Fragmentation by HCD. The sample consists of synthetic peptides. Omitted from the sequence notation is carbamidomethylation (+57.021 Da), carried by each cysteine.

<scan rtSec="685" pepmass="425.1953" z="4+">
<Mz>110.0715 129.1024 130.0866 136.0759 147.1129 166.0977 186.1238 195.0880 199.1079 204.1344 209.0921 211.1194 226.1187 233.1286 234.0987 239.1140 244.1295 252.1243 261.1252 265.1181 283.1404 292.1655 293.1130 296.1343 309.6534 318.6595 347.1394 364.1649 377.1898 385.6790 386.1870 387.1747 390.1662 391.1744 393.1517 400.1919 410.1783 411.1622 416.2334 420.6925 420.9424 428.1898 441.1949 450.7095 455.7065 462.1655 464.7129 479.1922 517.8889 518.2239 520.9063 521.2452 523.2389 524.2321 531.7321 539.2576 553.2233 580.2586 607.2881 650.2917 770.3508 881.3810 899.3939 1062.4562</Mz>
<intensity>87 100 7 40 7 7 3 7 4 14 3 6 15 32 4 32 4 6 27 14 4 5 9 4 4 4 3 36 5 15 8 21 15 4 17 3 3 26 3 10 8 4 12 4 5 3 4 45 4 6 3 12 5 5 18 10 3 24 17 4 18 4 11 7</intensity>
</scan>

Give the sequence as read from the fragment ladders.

For precursor m/z 425.1953 and charge 4+: neutral mass 1696.752 Da.

The y ladder begins at 19.018 (water plus a proton) and is read from the C-terminus:
y1 147.1129: +128.0951 = K
y2 204.1344: +57.0215 = G
y3 364.1649: +160.0305 = C(+57.02)
y4 479.1922: +115.0273 = D
y5 607.2881: +128.0959 = K
y6 770.3508: +163.0627 = Y
y7 899.3939: +129.0431 = E
y8 1062.4562: +163.0623 = Y
From the end of the y ladder to the whole peptide (MH+): 635.30 = residues left unassigned

Reading the b ions from the N-terminus, with a proton (1.007) as the start:
b2 239.1140: +238.1067 = a mass that would fit H + T
b3 296.1343: +57.0203 = G
b4 411.1622: +115.0279 = D
b5 539.2576: +128.0954 = K

The complement of y 1062.4562 lies 97.05 from b 539.2576: P

From these steps alone: [gap 238.1067]GDKPYEYKDCGK.

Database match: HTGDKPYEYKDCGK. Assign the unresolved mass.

238.1067 Da is HT, whose residues add up to 238.107.
Peptide mass: 1696.752 Da (calculated).

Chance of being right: 99%
What each peak is: y1-18 (129.1024); H immonium (110.0715); y4 (479.1922); Y immonium (136.0759); y3 (364.1649); b2 (239.1140); b5-18^2 (261.1252); b4 (411.1622); y9^2 (580.2586); y9^3 (387.1747); y6 (770.3508); y8^2 (531.7321); y5 (607.2881); b4-18 (393.1517); y6^2 (385.6790); internal PYE (390.1662); internal YE-28 (265.1181); y2 (204.1344); b5-18 (521.2452); y7-18^2 (441.1949); y7 (899.3939); b5 (539.2576); precursor-18^4 (420.6925); internal YE (293.1130); precursor-17^4 (420.9424); y1-17 (130.0866); y8 (1062.4562); y1 (147.1129); b13^3 M+1 (518.2239); a2 (211.1194); internal YK (292.1655); b8-18^2 (455.7065); internal DK (244.1295); b13^3 (517.8889); b3 (296.1343); b6-18^2 (309.6534); y7-18 (881.3810); b8^2 (464.7129); b6^2 (318.6595); y3-17 (347.1394); y13^3 (520.9063); y2-18 (186.1238); b7^2 (400.1919); y4-17 (462.1655)